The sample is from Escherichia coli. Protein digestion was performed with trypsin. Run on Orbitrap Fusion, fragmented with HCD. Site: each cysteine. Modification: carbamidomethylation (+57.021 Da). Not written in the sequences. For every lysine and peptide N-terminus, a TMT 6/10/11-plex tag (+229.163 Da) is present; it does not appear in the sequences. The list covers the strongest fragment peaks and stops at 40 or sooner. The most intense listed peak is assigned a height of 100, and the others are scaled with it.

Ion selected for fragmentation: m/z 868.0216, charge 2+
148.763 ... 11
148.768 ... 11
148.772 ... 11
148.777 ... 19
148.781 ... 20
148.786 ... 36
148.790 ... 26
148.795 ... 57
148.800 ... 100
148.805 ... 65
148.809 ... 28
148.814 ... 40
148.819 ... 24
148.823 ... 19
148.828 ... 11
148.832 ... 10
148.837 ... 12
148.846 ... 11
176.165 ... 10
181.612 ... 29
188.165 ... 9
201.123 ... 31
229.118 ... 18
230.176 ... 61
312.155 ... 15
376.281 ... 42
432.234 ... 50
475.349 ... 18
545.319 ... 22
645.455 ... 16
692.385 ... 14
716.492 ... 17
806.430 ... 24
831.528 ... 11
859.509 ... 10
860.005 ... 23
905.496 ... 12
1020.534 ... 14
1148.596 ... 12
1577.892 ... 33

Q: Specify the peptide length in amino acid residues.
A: 12 residues in total.

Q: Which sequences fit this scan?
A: SDLFNVNAGIVK
Posterior probability: 99%

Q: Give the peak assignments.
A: 376.281 [y1+], 432.234 [b2+], 475.349 [y2+], 545.319 [b3+], 645.455 [y4+], 692.385 [b4+], 716.492 [y5+], 806.430 [b5+], 859.509 [precursor-NH3++], 905.496 [b6+]